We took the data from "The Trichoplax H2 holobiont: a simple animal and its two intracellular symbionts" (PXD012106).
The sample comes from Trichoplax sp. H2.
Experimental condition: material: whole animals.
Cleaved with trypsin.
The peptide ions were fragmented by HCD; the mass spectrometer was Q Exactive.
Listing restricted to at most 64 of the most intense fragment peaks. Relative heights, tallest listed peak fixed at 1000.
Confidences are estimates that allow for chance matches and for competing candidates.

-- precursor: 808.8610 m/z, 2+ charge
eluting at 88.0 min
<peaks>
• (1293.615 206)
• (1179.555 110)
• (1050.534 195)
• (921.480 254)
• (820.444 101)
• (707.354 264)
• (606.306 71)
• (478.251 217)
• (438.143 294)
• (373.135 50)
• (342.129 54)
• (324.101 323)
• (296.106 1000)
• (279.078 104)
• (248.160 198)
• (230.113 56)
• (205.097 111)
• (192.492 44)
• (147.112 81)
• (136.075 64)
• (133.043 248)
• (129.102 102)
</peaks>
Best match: C[Carbamidomethyl]YNEETLTQTETK (confidence 99%)
Molecular formula: C66H105N17O28S
Monoisotopic mass: 1615.7036 Da
Matched intensity: 92%
Measured neutral mass: 1615.707 Da
Residues whose order the peaks leave open: C1-Y2, T10-E11
Ions assigned: y1-H2O+ = 129.102 | a1+ = 133.043 | immonium Y = 136.075 | y1+ = 147.112 | int. TQ = 230.113 | y2+ = 248.160 | a2+ = 296.106 | b2+ = 324.101 | int. NEE = 373.135 | b3+ = 438.143 | y4+ = 478.251 | y5+ = 606.306 | y6+ = 707.354 | y7+ = 820.444 | y8+ = 921.480 | y9+ = 1050.534 | y10+ = 1179.555 | y11+ = 1293.615